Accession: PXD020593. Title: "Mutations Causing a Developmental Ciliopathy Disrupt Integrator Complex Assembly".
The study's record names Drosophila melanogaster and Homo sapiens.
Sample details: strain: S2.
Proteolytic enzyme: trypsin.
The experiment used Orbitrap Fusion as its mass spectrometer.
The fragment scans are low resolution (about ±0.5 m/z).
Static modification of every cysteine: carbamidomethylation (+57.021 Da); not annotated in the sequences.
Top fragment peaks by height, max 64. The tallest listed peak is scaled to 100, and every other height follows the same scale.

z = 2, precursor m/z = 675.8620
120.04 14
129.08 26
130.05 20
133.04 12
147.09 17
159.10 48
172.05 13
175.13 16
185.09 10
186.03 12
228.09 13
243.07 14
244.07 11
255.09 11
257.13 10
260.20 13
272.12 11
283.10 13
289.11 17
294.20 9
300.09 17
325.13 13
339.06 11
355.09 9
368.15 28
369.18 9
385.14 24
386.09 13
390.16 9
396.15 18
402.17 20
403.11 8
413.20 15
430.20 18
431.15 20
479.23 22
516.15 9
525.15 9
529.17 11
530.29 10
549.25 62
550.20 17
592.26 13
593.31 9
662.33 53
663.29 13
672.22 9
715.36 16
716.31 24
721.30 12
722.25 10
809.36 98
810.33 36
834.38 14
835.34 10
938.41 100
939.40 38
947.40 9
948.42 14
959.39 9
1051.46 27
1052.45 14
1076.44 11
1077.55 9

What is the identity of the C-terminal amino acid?
Arginine, R.

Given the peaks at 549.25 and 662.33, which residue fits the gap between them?
The residue matching the gap of 113.08 is leucine or isoleucine (L/I), residue mass 113.08.

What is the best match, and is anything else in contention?
GAGNLEFIFLNR (confidence 0.99)

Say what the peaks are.
938.41 is y7; 809.36 is y6; 549.25 is y4; 662.33 is y5; 939.40 is y7+i; 810.33 is y6+i; 1051.46 is y8; 129.08 is b2; 385.14 is a5 or y3-NH3; 402.17 is y3; 396.15 is b5-NH3; 300.09 is b4; 550.20 is y4+i; 289.11 is y2; 175.13 is y1; 413.20 is b5; 1052.45 is y8+i; 120.04 is imm(F); 663.29 is y5+i; 283.10 is b4-NH3; 186.03 is b3; 272.12 is a4 or y2-NH3; 672.22 is b7-NH3; 525.15 is b6-NH3

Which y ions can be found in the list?
y1, y2, y3, y4, y5, y6, y7 and y8.

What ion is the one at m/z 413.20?
m/z 413.20 represents b5, namely the first 5 residues (GAGNL), charge 1+.

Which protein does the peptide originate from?
Common Dpr-interacting protein (cDIP, Q9VDD5, Drosophila melanogaster), residues 163 to 174; it is shared, with other genes numbering 1.